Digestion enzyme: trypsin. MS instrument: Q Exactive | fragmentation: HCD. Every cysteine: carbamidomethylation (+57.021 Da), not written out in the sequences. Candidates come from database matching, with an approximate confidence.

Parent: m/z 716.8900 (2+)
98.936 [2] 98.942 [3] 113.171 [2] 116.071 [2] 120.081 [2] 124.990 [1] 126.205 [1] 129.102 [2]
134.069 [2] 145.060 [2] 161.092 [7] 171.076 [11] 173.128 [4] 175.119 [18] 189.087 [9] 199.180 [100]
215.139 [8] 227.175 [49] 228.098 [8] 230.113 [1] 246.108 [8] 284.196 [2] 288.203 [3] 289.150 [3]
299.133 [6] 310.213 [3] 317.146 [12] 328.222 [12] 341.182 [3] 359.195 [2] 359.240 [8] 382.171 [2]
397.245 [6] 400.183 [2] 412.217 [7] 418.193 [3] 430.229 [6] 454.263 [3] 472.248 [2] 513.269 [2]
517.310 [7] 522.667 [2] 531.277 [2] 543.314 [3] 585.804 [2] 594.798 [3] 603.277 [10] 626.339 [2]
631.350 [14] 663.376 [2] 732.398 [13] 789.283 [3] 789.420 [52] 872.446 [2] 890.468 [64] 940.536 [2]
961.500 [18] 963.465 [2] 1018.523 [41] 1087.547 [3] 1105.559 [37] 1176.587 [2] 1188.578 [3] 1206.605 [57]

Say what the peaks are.
int SG (145.060); int TS-CO (161.092); int TS-H2O (171.076); y1 (175.119); int TS (189.087); a2 (199.180); int IT (215.139); b2 (227.175); int TSG-H2O (228.098); int GAT (230.113); int TSG (246.108); y2 (288.203); b3-H2O (310.213); int TSGA (317.146); b3 (328.222); int ITSG (359.195); y3 (359.240); b4-H2O (397.245); b5-H2O (454.263); y10-H2O++ (472.248); y5 (517.310); b6 (543.314); y13-H2O++ (594.798); y6 (631.350); y7 (732.398); y8 (789.420); y9 (890.468); y10 (961.500); y11 (1018.523); y12-H2O (1087.547); y12 (1105.559); y13 (1206.605)

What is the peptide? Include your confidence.
* LITSGATGTNSAAIR, 0.99